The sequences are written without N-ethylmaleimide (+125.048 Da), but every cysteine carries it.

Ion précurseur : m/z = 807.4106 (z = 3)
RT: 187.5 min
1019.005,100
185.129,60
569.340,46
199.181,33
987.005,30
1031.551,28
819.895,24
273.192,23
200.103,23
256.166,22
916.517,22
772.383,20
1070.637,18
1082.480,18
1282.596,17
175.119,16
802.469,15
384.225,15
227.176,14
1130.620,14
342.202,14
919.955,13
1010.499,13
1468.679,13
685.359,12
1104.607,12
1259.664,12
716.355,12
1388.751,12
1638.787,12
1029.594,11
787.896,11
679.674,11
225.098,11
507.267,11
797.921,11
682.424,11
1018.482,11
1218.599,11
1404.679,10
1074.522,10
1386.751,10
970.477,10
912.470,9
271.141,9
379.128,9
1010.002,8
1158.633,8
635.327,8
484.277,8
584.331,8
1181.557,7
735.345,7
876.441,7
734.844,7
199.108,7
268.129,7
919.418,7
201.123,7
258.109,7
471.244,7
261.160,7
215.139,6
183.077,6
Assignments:
y1	175.119
y4	507.267
y5	635.327
y6	772.383
y7	919.418
y8	1082.480
y9	1181.557
y10	1282.596
y11	1468.679
y11(2+)	734.844
y13	1638.787
y13(2+)	819.895
y14(2+)	876.441
y15(2+)	919.955
y16(2+)	970.477
y17(2+)	1019.005
b2	185.129
b3	256.166
b4	384.225
y8-64	1018.482
y10-64	1218.599
y11-64	1404.679
y13-64(2+)	787.896
y17-64(2+)	987.005
y17-18(2+)	1010.002
y17-17(2+)	1010.499
y18-17(2+)	1074.522
int(PT)	199.108
int(AQ)	200.103
int(SI)	201.123
int(AAQ)	271.141
y11(2+) iso1	735.345
Proposed sequence: LAAQPTSIGLWTVYM(+15.99)HQFNAR 99%
Mods: oxidation on M15; Elemental formula: C110H166N30O30S; Theoretical neutral mass: 2419.2107 Da; Mass error: -0.3 ppm; Matched intensity: 56%; Bonds covered: 16 of 20; Protein: LD24616p (cno, Q95TT5); Taxon: Drosophila melanogaster; Residues the ladder does not order: L1-A2, G9-L10, F18-A20

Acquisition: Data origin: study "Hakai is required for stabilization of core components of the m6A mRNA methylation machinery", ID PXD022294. The sample material stems from Drosophila melanogaster. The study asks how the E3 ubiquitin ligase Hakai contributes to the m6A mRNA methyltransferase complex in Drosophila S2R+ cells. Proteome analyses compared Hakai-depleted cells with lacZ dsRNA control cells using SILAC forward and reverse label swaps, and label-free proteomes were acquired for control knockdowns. Recorded for this sample: strain: S2R+; material: cells; genotype: control knockdown (lacZ dsRNA). The protease used was trypsin. Instrument = Q Exactive Plus; fragmentation = HCD.